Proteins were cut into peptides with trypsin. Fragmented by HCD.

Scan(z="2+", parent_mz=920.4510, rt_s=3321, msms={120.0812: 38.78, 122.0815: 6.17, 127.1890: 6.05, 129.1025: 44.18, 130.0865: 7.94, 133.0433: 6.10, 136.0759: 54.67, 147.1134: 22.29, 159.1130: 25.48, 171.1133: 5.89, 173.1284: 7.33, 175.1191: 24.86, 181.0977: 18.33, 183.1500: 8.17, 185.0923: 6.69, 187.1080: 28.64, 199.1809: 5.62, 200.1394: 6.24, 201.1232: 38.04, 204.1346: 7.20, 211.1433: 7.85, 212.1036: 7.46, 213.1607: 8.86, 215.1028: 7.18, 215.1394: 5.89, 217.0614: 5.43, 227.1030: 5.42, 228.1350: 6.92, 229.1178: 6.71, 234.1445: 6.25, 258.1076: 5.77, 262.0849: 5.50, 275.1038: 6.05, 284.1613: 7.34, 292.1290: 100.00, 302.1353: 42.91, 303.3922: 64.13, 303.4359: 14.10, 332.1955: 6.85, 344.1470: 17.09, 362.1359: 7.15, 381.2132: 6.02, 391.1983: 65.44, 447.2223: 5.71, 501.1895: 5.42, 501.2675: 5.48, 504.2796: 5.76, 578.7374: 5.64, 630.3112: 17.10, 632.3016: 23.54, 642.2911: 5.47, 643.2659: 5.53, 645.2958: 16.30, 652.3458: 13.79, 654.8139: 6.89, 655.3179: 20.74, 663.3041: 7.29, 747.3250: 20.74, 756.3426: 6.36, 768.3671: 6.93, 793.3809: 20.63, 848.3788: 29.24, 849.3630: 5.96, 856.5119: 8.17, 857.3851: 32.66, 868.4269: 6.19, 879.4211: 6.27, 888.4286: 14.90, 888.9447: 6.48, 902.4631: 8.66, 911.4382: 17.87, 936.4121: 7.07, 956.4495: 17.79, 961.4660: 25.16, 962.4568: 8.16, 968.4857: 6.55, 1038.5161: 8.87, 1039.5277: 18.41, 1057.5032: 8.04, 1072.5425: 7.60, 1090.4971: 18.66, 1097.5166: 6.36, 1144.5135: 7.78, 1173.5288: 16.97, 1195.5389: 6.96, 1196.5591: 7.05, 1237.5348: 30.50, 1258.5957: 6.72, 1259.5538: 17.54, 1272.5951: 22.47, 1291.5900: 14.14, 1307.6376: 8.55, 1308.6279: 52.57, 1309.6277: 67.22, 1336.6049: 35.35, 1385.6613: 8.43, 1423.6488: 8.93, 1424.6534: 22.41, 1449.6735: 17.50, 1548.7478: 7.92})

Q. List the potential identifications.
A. YQVIVM[+15.9949]ELTDGQDQGK
How sure: 0.90

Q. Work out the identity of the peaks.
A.
147.1134	y1
204.1346	y2
332.1955	y3
447.2223	y4
632.3016	y6
747.3250	y7
848.3788	y8
961.4660	y9
1090.4971	y10
1237.5348	y11
1336.6049	y12
1449.6735	y13
1548.7478	y14
292.1290	b2
391.1983	b3
504.2796	b4
879.4211	b7
129.1025	y1-H2O
130.0865	y1-NH3
187.1080	y2-NH3
275.1038	b2-NH3
911.4382	precursor-H2O²⁺
136.0759	immonium Y

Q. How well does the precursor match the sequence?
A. We calculate m/z 920.4433, so the error is +8.4 ppm.

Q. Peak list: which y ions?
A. y1, y2, y3, y4, y6, y7, y8, y9, y10, y11, y12, y13 and y14.

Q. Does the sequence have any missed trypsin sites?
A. There are none.